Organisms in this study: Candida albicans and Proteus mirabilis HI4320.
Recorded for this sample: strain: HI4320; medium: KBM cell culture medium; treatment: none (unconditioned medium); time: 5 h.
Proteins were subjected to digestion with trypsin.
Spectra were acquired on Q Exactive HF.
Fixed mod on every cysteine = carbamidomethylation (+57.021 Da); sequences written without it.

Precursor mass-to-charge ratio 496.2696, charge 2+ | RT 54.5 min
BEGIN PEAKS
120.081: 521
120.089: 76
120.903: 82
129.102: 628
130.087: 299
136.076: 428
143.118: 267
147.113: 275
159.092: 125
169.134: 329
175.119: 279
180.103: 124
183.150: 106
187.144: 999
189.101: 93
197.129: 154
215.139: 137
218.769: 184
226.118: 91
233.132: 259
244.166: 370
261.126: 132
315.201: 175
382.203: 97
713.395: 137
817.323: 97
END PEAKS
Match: TLM[Oxidation]LAMAPK
Certainty: tentative, 60%
Also possible: TLMLAM[Oxidation]APK, speculative, 35%
The doubt is over which residue is modified.
Source protein: Meso-diaminopimelate D-dehydrogenase (PMI0150, B4EU88)
Protein's organism: Proteus mirabilis
Observed mass: 990.525 Da
Ion assignments for the first candidate:
BEGIN PEAKS
120.081: 521 = ?
120.089: 76 = ?
120.903: 82 = ?
129.102: 628 = y1-H2O
130.087: 299 = y1-NH3
136.076: 428 = ?
143.118: 267 = ?
147.113: 275 = y1
159.092: 125 = ?
169.134: 329 = ?
175.119: 279 = ?
180.103: 124 = ?
183.150: 106 = ?
187.144: 999 = a2
189.101: 93 = ?
197.129: 154 = b2-H2O
215.139: 137 = b2
218.769: 184 = ?
226.118: 91 = ?
233.132: 259 = ?
244.166: 370 = y2
261.126: 132 = ?
315.201: 175 = y3
382.203: 97 = ?
713.395: 137 = ?
817.323: 97 = ?
END PEAKS